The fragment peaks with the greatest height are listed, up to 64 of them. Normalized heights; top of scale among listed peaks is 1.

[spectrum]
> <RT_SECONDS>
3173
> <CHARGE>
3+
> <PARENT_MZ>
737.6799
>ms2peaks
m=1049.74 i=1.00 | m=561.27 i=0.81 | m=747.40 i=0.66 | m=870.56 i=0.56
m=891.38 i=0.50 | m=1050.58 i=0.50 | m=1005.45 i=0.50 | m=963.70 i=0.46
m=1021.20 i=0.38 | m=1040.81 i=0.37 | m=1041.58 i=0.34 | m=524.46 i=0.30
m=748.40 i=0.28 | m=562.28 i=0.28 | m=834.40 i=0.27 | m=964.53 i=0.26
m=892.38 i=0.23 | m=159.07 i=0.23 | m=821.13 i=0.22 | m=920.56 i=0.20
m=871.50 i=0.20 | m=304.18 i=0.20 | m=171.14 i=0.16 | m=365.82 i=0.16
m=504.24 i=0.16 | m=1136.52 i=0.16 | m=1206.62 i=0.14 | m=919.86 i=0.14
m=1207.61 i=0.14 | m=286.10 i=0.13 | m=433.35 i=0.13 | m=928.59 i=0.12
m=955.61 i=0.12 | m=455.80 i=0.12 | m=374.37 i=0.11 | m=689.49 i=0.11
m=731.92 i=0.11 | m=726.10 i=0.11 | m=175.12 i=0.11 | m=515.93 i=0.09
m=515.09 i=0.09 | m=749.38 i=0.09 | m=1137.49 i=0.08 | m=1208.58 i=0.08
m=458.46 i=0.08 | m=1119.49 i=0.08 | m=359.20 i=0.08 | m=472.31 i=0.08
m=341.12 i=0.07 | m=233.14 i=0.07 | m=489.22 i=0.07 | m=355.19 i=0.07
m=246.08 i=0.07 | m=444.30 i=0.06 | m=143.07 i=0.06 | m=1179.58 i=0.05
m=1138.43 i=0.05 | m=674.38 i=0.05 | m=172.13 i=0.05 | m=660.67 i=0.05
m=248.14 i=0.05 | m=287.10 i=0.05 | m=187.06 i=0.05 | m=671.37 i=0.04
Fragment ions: 175.12 y1, 304.18 y2, 433.35 y3, 504.24 y4, 561.27 y5, 747.40 y6, 374.37 y6++, 834.40 y7, 891.38 y8, 1005.45 y9, 1136.52 y10, 821.13 y14++, 870.56 y15++, 919.86 y16++, 963.70 y17++, 1021.20 y18++, 1049.74 y19++, 171.14 b2, 187.06 b4++, 472.31 b5, 928.59 b9, 1206.62 b11, 689.49 b13++, 1119.49 y10-NH3, 355.19 b4-H2O, 143.07 a2, 444.30 a5, 731.92 precursor-H2O+++, 159.07 imm(W), 562.28 y5 13C, 748.40 y6 13C, 892.38 y8 13C, 1137.49 y10 13C, 1207.61 b11 13C
Top hit: IGDSVVRNSFMNGSWGAEER
ID confidence: very high, 99%
Modified residues: none; Molecular formula: C93H143N29O32S; Mass error: +0.2 ppm; Backbone bonds with an ion: 17 of 19; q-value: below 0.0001; Species: Mus musculus; Residues the ladder does not order: R7-S9

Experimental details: The sample analysed here came from Mus musculus. Conditions of this sample: strain: C57BL/6; material: jejunum enterocytes. The digestion used trypsin. MS/MS fragmentation: HCD. Low-resolution MS/MS; allow 0.5 m/z on fragment masses.